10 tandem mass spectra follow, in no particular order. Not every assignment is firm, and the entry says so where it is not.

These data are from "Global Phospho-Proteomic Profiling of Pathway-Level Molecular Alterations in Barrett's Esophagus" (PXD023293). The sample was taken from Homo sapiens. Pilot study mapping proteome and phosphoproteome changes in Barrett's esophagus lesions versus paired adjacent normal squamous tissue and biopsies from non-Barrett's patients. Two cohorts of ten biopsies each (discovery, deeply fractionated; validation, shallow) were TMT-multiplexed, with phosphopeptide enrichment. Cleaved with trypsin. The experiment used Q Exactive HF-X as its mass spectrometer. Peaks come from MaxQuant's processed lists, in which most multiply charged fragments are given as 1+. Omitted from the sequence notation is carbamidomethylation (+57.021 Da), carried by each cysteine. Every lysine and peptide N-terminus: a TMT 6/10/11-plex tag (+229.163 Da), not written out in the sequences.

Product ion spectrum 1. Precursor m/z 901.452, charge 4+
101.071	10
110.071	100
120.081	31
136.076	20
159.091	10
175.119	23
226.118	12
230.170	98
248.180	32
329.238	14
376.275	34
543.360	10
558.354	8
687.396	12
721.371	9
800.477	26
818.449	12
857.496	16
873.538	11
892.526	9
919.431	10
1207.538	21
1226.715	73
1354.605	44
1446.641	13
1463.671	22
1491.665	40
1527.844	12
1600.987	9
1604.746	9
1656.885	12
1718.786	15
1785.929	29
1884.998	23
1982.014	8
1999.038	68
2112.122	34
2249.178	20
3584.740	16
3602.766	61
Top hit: EASSGGGGSSSNFHINVEESVDGQVVSSHKR 0.90
Theoretical neutral mass: 3601.7763 Da; Explained intensity: 74%; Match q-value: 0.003; Neutral mass: 3601.779 Da
Annotated peaks: {"101.071": "Q immonium", "110.071": "H immonium", "120.081": "F immonium", "175.119": "y1+", "230.170": "tag ion", "919.431": "b9+", "1207.538": "b12+", "1226.715": "y9+", "1354.605": "b13+", "1463.671": "a14+", "1491.665": "b14+", "1527.844": "y12+", "1604.746": "b15+", "1656.885": "y13+", "1718.786": "b16+", "1785.929": "y14+", "1884.998": "y15+", "1982.014": "y16-NH3+", "1999.038": "y16+", "2112.122": "y17+", "2249.178": "y18+", "3602.766": "parent+"}

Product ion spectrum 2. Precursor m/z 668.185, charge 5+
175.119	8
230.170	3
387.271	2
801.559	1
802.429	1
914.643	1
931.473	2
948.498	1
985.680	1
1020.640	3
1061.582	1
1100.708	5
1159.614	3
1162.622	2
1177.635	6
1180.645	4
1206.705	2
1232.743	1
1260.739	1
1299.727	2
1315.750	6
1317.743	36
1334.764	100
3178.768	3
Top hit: KGPSGYGFNLHSDKSKPGQFIR 0.60
Neutral mass: 3335.889 Da
Annotated peaks: {"175.119": "y1+", "230.170": "tag ion"}

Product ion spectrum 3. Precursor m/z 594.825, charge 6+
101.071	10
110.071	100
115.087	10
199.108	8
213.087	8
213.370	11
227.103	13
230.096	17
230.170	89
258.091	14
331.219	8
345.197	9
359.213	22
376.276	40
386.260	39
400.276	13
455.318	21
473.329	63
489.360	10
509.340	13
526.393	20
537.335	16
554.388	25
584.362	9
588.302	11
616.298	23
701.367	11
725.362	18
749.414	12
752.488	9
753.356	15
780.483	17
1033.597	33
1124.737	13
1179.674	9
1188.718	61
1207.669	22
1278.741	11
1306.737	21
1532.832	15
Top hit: EPCHPKVPEPCHPKVPEPCQPK 0.90
Theoretical neutral mass: 3562.9022 Da; Explained intensity: 62%; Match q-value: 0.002; Neutral mass: 3562.906 Da
Annotated peaks: {"101.071": "Q immonium", "110.071": "H immonium", "230.170": "tag ion", "331.219": "a1+", "359.213": "b1+", "376.276": "y1+", "455.318": "y2-H2O+", "473.329": "y2+", "554.388": "internal-PKV", "584.362": "y3-NH3+", "588.302": "a3+", "616.298": "b3+", "725.362": "a4+", "753.356": "b4+", "780.483": "internal-PKVPE", "1179.674": "a6+", "1207.669": "b6+", "1278.741": "a7+", "1306.737": "b7+", "1532.832": "b9+"}

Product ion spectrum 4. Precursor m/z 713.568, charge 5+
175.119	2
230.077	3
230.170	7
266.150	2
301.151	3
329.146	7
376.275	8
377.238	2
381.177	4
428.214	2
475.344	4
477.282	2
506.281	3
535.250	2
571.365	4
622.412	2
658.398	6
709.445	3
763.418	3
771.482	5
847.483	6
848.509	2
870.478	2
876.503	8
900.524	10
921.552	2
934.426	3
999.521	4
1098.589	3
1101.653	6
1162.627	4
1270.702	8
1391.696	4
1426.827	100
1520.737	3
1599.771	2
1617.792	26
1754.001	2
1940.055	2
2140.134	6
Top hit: LLDSLEPPGEPGPSTNIPENDTVDGREEK 0.90
Theoretical neutral mass: 3562.8044 Da; Explained intensity: 33%; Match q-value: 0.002; Neutral mass: 3562.804 Da
Annotated peaks: {"230.170": "tag ion", "376.275": "y1+", "381.177": "internal-EPPG", "535.250": "internal-PPGEPG", "571.365": "b3+", "658.398": "b4+", "771.482": "b5+", "847.483": "y5+", "900.524": "b6+", "1162.627": "y8+", "1391.696": "y10+", "1520.737": "y11+", "1599.771": "y12-H2O+", "1617.792": "y12+"}

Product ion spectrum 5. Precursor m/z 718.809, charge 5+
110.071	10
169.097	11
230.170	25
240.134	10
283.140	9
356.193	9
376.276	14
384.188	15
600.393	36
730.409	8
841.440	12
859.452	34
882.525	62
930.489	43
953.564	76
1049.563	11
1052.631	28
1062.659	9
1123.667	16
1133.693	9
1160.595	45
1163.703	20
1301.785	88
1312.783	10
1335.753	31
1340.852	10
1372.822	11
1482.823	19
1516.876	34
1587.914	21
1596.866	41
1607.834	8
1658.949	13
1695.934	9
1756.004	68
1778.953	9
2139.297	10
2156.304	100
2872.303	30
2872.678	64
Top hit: LASVPAGGAVAVSAAPGSAAPAAGSAPAAAEEKK 0.90
Theoretical neutral mass: 3589.0084 Da; Explained intensity: 51%; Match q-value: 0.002; Neutral mass: 3589.009 Da
Annotated peaks: {"169.097": "internal-PA", "230.170": "tag ion", "240.134": "internal-AAP", "283.140": "internal-PAGG", "376.276": "y1+", "384.188": "internal-PGSAA", "600.393": "b4+", "882.525": "b8+", "953.564": "b9+", "1052.631": "b10+", "1062.659": "y5+", "1123.667": "b11+", "1133.693": "y6+", "1301.785": "y8+", "1372.822": "y9+", "1516.876": "y11+", "1587.914": "y12+", "1658.949": "y13+", "1756.004": "y14+"}

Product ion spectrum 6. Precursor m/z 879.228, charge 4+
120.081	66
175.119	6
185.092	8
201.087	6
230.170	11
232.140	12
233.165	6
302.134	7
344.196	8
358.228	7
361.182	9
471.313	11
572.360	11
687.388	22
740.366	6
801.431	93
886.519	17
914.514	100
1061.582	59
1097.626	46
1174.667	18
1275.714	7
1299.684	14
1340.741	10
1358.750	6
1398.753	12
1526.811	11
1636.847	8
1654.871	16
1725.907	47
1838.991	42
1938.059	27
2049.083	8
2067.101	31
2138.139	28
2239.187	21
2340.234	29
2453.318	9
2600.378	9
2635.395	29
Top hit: QITDNIFLTTAEVIAQQVSDKHLEEGR 0.99
Theoretical neutral mass: 3512.8881 Da; Explained intensity: 93%; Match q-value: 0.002; Neutral mass: 3512.883 Da
Annotated peaks: {"120.081": "F immonium", "175.119": "y1+", "201.087": "internal-AE", "230.170": "tag ion", "232.140": "y2+", "302.134": "internal-TAE", "358.228": "b1+", "361.182": "y3+", "471.313": "b2+", "572.360": "b3+", "687.388": "b4+", "740.366": "y6+", "801.431": "b5+", "886.519": "a6+", "914.514": "b6+", "1061.582": "b7+", "1097.626": "y7+", "1174.667": "b8+", "1275.714": "b9+", "1299.684": "y9+", "1358.750": "b10-H2O+", "1398.753": "y10+", "1526.811": "y11+", "1636.847": "y12-H2O+", "1654.871": "y12+", "1725.907": "y13+", "1838.991": "y14+", "1938.059": "y15+", "2049.083": "y16-H2O+", "2067.101": "y16+", "2138.139": "y17+", "2239.187": "y18+", "2340.234": "y19+", "2453.318": "y20+", "2600.378": "y21+"}

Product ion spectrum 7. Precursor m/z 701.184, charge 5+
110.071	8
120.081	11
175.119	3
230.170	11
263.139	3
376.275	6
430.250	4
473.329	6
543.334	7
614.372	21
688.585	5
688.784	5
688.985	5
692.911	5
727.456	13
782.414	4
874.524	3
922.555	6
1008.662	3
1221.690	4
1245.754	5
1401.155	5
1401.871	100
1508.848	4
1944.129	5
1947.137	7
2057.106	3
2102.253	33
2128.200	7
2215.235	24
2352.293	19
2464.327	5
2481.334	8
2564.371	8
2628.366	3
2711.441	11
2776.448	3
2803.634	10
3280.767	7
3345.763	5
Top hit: EAIAIFM[Oxidation]EHSFKDENQEFQKK 0.99
Theoretical neutral mass: 3500.8785 Da; Explained intensity: 43%; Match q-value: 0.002; Neutral mass: 3500.884 Da
Annotated peaks: {"110.071": "H immonium", "120.081": "F immonium", "230.170": "tag ion", "376.275": "y1+", "430.250": "b2+", "543.334": "b3+", "614.372": "b4+", "727.456": "b5+", "874.524": "b6+", "1008.662": "y4+", "1508.848": "y8+", "2128.200": "y11+", "2215.235": "y12+", "2352.293": "y13+", "2464.327": "y14-NH3+", "2481.334": "y14+", "2564.371": "y15-CH4SO+", "2628.366": "y15+", "2711.441": "y16-CH4SO+"}

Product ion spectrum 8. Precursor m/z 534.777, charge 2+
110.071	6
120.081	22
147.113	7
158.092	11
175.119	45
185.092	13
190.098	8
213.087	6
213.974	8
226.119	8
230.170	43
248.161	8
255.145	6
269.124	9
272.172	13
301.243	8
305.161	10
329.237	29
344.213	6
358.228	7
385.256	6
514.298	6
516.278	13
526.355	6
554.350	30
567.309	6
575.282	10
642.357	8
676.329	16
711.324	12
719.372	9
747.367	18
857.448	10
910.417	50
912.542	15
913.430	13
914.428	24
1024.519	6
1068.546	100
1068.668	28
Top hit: QGCTAFR 0.95
Theoretical neutral mass: 1067.5385 Da; Explained intensity: 46%; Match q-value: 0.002; Neutral mass: 1067.539 Da
Annotated peaks: {"120.081": "F immonium", "158.092": "y1-NH3+", "175.119": "y1+", "230.170": "tag ion", "305.161": "y2-NH3+", "358.228": "b1+", "575.282": "b3+", "676.329": "b4+", "711.324": "y6+", "719.372": "a5+", "747.367": "b5+", "1068.546": "parent+"}

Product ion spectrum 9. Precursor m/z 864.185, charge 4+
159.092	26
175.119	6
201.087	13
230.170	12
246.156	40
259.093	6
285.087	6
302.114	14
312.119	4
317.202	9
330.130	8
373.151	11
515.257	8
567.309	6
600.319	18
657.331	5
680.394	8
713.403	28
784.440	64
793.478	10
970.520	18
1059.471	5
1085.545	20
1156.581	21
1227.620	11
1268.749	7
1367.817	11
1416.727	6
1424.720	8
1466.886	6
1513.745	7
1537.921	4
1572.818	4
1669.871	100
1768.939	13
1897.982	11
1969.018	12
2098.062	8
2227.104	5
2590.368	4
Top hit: SPGELAWDAAEEAEVPGVKGSEEAAPGDAR 0.99
Theoretical neutral mass: 3452.7102 Da; Explained intensity: 87%; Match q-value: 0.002; Neutral mass: 3452.711 Da
Annotated peaks: {"159.092": "W immonium", "175.119": "y1+", "201.087": "internal-AE", "230.170": "tag ion", "246.156": "y2+", "259.093": "internal-EE", "302.114": "internal-WD", "312.119": "internal-AEE-H2O", "317.202": "b1+", "330.130": "internal-AEE", "373.151": "internal-AWD", "515.257": "y5+", "600.319": "b4+", "657.331": "y7+", "713.403": "b5+", "784.440": "b6+", "970.520": "b7+", "1059.471": "y11+", "1085.545": "b8+", "1156.581": "b9+", "1227.620": "b10+", "1416.727": "y12+", "1572.818": "y14+", "1669.871": "y15+", "1768.939": "y16+", "1897.982": "y17+", "1969.018": "y18+", "2098.062": "y19+", "2227.104": "y20+"}

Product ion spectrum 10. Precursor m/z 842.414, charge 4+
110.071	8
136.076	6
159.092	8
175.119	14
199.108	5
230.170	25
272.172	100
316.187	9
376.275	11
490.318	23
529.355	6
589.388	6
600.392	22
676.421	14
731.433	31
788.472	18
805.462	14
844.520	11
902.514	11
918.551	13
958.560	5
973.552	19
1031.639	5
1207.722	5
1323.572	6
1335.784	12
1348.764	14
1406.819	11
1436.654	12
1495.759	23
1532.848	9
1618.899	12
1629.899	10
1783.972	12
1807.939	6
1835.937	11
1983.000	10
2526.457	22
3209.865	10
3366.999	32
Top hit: VLSAMINSNDDNGVLAGNWSGTYTGGRDPR 0.60
Neutral mass: 3365.627 Da
Annotated peaks: {"136.076": "Y immonium", "159.092": "W immonium", "175.119": "y1+", "230.170": "tag ion", "272.172": "y2+", "529.355": "b3+", "600.392": "b4+", "731.433": "b5+", "844.520": "b6+", "958.560": "b7+"}